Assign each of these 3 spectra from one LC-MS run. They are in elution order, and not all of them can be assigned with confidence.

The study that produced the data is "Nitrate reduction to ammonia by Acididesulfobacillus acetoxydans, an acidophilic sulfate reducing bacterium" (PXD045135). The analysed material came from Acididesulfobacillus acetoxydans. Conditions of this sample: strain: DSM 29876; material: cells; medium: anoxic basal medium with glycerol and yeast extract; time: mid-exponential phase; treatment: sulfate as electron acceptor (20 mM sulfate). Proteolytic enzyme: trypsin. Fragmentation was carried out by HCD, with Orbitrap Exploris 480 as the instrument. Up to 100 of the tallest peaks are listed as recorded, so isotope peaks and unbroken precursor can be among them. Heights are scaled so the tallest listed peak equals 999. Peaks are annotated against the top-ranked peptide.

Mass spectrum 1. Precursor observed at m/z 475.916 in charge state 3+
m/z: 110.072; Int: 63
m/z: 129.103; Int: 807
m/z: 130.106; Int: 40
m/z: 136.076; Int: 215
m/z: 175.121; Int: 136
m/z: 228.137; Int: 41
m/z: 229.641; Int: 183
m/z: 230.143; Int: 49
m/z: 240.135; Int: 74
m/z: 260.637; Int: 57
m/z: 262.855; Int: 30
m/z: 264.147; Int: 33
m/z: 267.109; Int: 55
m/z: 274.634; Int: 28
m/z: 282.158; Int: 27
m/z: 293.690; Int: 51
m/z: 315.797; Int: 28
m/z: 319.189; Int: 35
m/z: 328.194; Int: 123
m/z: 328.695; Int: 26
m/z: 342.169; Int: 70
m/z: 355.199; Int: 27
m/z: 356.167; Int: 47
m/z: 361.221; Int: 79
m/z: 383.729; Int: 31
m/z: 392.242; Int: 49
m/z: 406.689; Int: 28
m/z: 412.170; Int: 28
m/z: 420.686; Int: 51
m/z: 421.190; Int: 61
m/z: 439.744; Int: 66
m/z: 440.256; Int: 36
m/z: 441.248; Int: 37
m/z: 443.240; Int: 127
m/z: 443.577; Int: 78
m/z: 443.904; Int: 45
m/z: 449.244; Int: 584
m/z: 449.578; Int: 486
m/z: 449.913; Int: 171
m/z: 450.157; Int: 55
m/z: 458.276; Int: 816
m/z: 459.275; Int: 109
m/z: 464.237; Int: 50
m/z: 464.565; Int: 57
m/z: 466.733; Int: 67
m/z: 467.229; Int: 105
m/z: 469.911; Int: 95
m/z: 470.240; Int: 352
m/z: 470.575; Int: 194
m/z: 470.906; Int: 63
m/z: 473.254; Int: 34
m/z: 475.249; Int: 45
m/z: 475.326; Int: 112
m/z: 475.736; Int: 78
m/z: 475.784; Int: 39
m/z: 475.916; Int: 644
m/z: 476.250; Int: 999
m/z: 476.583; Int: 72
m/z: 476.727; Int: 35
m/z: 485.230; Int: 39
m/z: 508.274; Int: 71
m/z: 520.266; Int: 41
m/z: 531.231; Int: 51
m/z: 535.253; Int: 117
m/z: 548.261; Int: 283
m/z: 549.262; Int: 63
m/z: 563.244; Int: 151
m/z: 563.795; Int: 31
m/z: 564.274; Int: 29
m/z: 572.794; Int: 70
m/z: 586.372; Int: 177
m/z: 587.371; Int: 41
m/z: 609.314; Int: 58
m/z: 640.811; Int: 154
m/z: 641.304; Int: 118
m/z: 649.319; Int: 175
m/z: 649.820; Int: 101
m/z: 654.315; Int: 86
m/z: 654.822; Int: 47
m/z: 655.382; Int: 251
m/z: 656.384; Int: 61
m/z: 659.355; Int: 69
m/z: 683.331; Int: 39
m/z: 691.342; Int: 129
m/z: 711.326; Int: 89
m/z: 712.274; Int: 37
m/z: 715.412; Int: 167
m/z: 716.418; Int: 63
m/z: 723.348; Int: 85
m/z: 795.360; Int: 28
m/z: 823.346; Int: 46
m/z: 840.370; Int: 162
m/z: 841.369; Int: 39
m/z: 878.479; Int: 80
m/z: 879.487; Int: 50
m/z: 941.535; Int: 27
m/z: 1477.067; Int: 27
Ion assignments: [(175.12, "y1 +R"), (361.22, "y3 +SV"), (458.28, "y4 +P"), (229.64, "y4++"), (586.37, "y5 +K"), (293.69, "y5++"), (715.41, "y6 +E"), (878.48, "y7 +Y"), (439.74, "y7++"), (508.27, "y8++ +H"), (572.79, "y9++ +E"), (649.32, "y10++ +H(ox)"), (282.16, "b2 +KH(ox)"), (548.26, "b4 +EH"), (274.63, "b4++"), (711.33, "b5 +Y"), (356.17, "b5++"), (840.37, "b6 +E"), (420.69, "b6++"), (441.25, "y4-NH3"), (563.80, "y9-H2O++"), (640.81, "y10-NH3++"), (264.15, "b2-H2O"), (531.23, "b4-NH3"), (823.35, "b6-NH3"), (520.27, "a4"), (683.33, "a5"), (469.91, "p-H2O+++"), (470.24, "p-NH3+++"), (475.92, "p+++"), (267.11, "internal EH"), (355.20, "internal EKP"), (110.07, "Imm-H"), (136.08, "Imm-Y"), (230.14, "y4++ M+1"), (459.28, "y4 M+1"), (470.58, "p-NH3+++ M+1"), (470.91, "p-NH3+++ M+2"), (476.25, "p+++ M+1"), (476.58, "p+++ M+2"), (549.26, "b4 M+1"), (587.37, "y5 M+1"), (649.82, "y10++ M+1"), (716.42, "y6 M+1"), (841.37, "b6 M+1"), (879.49, "y7 M+1")]
First choice: KH(ox)EHYEKPSVR (prob. 0.90)
Intensity explained: 56% | Protein match: Small ribosomal subunit protein bS21 (rpsU, A0A8S0W5U5) | Residues the ladder does not order: S9-V10

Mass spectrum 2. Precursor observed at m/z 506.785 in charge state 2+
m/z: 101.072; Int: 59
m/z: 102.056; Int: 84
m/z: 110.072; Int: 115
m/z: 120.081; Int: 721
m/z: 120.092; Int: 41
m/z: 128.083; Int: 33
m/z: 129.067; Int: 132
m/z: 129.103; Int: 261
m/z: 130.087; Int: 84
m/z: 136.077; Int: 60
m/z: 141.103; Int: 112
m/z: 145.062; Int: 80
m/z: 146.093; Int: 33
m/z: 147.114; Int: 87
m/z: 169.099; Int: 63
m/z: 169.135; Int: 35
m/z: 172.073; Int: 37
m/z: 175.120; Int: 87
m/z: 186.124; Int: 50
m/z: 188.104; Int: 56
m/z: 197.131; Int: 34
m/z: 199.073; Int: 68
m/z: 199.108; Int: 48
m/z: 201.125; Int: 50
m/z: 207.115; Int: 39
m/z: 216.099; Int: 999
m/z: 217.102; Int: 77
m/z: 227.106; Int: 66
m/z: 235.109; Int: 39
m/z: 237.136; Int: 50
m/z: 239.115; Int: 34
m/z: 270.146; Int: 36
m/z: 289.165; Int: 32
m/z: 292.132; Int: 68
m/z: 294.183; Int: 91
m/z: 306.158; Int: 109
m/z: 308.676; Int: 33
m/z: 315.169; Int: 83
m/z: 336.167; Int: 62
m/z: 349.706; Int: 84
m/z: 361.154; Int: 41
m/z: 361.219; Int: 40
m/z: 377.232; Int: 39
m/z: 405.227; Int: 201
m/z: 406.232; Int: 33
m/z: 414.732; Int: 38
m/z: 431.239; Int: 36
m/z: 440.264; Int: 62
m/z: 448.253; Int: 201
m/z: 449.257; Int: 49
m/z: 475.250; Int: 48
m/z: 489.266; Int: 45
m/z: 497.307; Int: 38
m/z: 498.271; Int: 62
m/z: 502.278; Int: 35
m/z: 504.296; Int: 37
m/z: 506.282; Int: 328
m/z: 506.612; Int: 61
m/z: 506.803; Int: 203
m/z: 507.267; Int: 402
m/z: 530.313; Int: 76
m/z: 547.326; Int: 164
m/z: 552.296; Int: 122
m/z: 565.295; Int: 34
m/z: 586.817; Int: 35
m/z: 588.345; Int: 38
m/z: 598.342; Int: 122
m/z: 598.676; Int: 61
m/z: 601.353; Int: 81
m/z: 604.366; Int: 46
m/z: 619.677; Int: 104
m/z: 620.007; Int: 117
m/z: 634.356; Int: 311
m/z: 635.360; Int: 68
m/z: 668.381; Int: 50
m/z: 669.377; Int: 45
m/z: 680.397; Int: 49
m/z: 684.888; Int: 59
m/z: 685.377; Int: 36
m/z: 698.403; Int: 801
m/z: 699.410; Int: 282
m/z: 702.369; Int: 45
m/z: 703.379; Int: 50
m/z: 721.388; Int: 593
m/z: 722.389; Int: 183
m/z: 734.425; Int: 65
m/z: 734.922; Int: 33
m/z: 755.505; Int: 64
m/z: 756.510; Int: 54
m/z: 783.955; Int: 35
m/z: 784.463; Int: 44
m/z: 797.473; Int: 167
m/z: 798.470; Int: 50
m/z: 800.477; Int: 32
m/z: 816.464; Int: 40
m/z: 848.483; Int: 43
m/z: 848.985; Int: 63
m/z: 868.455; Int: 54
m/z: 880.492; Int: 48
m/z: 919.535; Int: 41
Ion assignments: [(147.11, "y1 +K"), (294.18, "y2 +F"), (530.31, "y4 +HV"), (601.35, "y5 +A"), (698.40, "y6 +P"), (349.71, "y6++"), (797.47, "y7 +V"), (216.10, "b2 +TN"), (315.17, "b3 +V"), (129.10, "y1-H2O"), (130.09, "y1-NH3"), (199.07, "b2-NH3"), (702.37, "b7-NH3"), (188.10, "a2"), (498.27, "p-NH3++"), (306.16, "internal PAH"), (405.23, "internal VPAH"), (552.30, "internal PAHVF"), (110.07, "Imm-H"), (120.08, "Imm-F"), (217.10, "b2 M+1"), (406.23, "internal VPAH M+1"), (699.41, "y6 M+1"), (798.47, "y7 M+1")]
First choice: TNVPAHVFK (prob. 0.99)
Intensity explained: 44% | Protein match: Anti-sigma F factor antagonist (DEACI_2548, A0A8S0WPQ1) | Residues the ladder does not order: T1-N2, H6-V7

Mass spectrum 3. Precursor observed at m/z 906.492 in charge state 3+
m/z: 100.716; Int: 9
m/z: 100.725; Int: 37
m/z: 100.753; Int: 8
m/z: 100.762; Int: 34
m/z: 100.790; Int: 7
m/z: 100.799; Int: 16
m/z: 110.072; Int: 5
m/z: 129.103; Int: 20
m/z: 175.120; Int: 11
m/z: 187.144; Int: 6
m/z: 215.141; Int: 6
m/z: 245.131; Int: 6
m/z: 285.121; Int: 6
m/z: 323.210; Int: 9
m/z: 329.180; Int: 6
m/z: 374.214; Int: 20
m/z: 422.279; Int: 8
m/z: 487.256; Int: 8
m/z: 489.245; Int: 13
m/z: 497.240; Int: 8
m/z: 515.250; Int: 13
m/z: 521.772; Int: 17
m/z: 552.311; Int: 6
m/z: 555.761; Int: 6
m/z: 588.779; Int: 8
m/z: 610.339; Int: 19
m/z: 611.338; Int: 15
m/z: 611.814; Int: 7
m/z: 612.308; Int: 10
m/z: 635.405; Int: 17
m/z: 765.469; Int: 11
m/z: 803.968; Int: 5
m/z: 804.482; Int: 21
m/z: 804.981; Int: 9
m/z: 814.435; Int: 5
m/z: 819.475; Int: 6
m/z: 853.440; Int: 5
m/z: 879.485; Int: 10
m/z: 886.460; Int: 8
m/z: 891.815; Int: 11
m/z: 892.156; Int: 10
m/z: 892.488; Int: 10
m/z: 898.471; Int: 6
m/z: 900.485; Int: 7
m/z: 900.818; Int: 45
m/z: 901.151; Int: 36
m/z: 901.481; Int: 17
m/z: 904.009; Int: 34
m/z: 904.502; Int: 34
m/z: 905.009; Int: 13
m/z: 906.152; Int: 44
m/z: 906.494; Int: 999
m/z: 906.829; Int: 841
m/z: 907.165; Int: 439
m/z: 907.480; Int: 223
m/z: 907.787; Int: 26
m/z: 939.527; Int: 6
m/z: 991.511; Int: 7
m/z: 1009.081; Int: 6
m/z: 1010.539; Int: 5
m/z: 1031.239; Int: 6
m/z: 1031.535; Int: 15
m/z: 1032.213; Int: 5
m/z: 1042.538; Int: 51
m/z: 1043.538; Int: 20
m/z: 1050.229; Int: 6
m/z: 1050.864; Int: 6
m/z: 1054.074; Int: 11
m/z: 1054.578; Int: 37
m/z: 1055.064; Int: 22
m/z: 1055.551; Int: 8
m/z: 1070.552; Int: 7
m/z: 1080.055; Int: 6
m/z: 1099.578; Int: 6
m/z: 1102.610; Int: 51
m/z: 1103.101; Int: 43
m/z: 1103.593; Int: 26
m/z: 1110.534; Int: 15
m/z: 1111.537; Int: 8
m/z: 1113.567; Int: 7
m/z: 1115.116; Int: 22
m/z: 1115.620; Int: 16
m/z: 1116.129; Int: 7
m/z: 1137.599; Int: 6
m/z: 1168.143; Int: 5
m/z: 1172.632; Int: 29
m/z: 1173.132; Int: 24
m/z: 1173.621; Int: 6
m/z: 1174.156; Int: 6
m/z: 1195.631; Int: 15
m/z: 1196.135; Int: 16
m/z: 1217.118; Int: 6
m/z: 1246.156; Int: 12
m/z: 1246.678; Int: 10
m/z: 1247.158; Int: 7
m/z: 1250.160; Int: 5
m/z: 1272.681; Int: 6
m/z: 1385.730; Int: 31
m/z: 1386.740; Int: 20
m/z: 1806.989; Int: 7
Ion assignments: -
First choice: no peptide assigned